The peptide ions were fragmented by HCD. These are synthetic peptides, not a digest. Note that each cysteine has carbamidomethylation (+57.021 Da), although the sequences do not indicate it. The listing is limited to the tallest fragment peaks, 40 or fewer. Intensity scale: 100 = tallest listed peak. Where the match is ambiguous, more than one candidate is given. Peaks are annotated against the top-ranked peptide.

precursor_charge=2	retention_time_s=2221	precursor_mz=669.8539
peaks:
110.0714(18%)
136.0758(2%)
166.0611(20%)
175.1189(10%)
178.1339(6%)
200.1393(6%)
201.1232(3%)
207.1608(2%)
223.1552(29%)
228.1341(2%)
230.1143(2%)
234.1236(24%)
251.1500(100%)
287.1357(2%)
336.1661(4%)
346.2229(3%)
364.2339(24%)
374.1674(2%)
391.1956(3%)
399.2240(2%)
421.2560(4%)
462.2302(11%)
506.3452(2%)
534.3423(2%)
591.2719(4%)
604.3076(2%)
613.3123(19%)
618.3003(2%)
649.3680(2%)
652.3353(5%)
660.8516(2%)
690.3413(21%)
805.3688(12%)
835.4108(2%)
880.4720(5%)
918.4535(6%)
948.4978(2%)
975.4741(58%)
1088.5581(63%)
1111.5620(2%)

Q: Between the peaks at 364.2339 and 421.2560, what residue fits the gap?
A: Delta = 57.0221; match: glycine (G) (residue mass 57.0215).

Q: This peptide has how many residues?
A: Number of residues: 12.

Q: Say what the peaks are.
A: y1 +R = 175.1189, y3 +SE = 391.1956, y4 +A = 462.2302, y5 +E = 591.2719, y6 +V = 690.3413, y7 +D = 805.3688, y8 +L = 918.4535, y9 +G = 975.4741, y10 +L = 1088.5581, y11^2 +H = 613.3123, b2 +LH = 251.1500, b3 +L = 364.2339, b4 +G = 421.2560, b5 +L = 534.3423, b6 +D = 649.3680, y2-NH3 = 287.1357, y3-NH3 = 374.1674, y11-H2O^2 = 604.3076, b3-H2O = 346.2229, a2 = 223.1552, a5 = 506.3452, precursor-H2O^2 = 660.8516, int LGLD = 399.2240, imm. H = 110.0714

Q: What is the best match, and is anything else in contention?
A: LHLGLDVEASER
Probability correct: 99%

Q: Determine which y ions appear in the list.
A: y1, y3, y4, y5, y6, y7, y8, y9, y10 and y11.

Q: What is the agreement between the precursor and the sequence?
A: Error in ppm: -0.5 (calculated m/z 669.8542).

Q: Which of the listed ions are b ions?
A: b2, b3, b4, b5 and b6.

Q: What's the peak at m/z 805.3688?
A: At m/z 805.3688: y7, corresponding to the last 7 residues (DVEASER), charge 1+.